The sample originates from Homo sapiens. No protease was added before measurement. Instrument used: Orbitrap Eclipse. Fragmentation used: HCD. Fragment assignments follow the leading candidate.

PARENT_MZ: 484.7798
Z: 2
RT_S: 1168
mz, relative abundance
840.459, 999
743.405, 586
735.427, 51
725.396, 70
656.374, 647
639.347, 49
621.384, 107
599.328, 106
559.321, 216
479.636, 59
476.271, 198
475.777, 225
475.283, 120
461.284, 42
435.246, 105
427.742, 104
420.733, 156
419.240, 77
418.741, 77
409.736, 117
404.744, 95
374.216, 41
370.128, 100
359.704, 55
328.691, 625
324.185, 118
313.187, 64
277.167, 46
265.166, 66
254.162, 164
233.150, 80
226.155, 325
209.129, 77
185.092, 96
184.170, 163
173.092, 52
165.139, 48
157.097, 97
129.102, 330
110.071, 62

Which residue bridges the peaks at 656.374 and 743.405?
The difference is 87.031, which corresponds to serine (S), residue mass 87.032.

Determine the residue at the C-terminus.
It is valine (V).

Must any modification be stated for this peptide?
No modifications to list.

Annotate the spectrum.
559.321,y5
656.374,y6
328.691,y6++
743.405,y7
840.459,y8
420.733,y8++
226.155,b2
313.187,b3
639.347,y6-NH3
725.396,y7-H2O
209.129,b2-NH3
374.216,b7-NH3++
475.777,p-H2O++
476.271,p-NH3++
157.097,internal PS-CO
185.092,internal PS

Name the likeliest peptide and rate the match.
KPSPPTRSV (0.99)

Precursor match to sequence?
Theoretical m/z = 484.7798, thus error = 0.0 ppm.

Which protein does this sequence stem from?
NHS-like protein 2 (NHSL2, Q5HYW2), residues 567 to 575.